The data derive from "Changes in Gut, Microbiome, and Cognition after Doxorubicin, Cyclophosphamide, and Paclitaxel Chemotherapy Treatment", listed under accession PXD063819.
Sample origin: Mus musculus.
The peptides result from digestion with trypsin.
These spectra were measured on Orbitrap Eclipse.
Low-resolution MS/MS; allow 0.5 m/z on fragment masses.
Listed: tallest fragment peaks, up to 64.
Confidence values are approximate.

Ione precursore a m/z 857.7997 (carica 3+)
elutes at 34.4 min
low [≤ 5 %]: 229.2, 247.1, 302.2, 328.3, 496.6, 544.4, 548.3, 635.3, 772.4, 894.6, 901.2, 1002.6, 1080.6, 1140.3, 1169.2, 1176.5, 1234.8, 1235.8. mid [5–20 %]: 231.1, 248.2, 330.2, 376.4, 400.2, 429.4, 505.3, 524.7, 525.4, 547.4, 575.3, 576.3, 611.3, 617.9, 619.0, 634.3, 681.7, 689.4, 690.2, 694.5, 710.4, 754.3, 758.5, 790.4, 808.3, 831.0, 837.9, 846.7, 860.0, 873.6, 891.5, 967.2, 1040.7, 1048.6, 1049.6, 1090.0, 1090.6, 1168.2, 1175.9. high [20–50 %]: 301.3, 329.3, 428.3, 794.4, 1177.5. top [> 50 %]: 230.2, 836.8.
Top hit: (tmt)-VVFNTM(ox)QSGQWGK(tmt)EEK(tmt)
Match probability: 99%
Mods: a TMT 6/10/11-plex tag on the N-terminus, oxidation on M6, a TMT 6/10/11-plex tag on K13 and a TMT 6/10/11-plex tag on K16
Formula: C106[13C]12H186N25[15N]3O33S
Error: +0.0 ppm
Protein: Galectin-4 (Lgals4, Q8K419)
Observed mass: 2570.377 Da
Peak identities: 329.3 (b(1)), 301.3 (a(1)), 428.3 (b(2)), 376.4 (y(1)), 689.4 (b(4)), 617.9 (y(6) 2+), 1048.6 (y(5)), 575.3 (b(3)), 634.3 (y(3)), 505.3 (y(2)), 790.4 (b(5)), 754.3 (y(9) 2+), 429.4 (b(2) iso1), 547.4 (a(3)), 1049.6 (y(5) iso1), 400.2 (a(2)), 891.5 (y(11) 2+), 710.4 (y(8) 2+), 690.2 (b(4) iso1), 772.4 (b(5)-H2O), 1234.8 (y(6)), 635.3 (y(3) iso1), 1235.8 (y(6) iso1)